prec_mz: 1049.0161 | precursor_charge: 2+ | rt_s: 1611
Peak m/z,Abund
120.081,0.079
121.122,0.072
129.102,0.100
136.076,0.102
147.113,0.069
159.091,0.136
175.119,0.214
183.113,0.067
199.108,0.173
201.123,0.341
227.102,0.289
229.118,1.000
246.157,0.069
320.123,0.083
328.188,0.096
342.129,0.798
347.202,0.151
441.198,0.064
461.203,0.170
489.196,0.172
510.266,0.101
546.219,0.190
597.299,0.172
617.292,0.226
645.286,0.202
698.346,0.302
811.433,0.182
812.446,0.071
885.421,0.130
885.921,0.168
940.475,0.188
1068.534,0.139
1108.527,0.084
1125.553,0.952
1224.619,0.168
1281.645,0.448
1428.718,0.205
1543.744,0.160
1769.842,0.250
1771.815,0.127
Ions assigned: 229.12 (b2+), 1125.55 (y10+), 342.13 (int PED), 1281.65 (y12+), 201.12 (a2+), 698.35 (y6+), 227.10 (int PE), 1769.84 (y16+), 175.12 (y1+), 1428.72 (y13+), 645.29 (int PEDFGV), 546.22 (int PEDFG), 940.48 (y8+), 811.43 (y7+), 199.11 (int PE-CO), 597.30 (y5+), 489.20 (int PEDF), 885.92 (y16++ iso1), 1224.62 (y11+), 1543.74 (y14+), 347.20 (y3+), 1068.53 (y9+), 885.42 (y16++), 136.08 (immonium Y), 510.27 (y4+), 328.19 (b3+), 1108.53 (y10-NH3+), 320.12 (int DFG), 120.08 (immonium F), 246.16 (y2+), 441.20 (int VPED)
Top hit: VEVPEDFGVGQEITSYTAR
Confidence: very strong
Chemical formula: C92H141N23O33
Monoisotopic mass: 2096.0062 Da
Precursor mass error: +5.4 ppm
Share of listed intensity explained: 88%
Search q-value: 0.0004
Source protein: Cadherin-1 (Cdh1, P09803)
Organism: Mus musculus
Neutral mass: 2096.018 Da

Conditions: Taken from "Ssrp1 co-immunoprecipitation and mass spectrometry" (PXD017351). This one is from Mus musculus. Sample details: strain: E14 embryonic stem cells; material: cells; treatment: control: 3HA tag only (empty pCAG-3HA); extract: anti-HA immunoprecipitation. The peptides come from proteins digested with trypsin. Instrument: Q Exactive; fragmentation: HCD.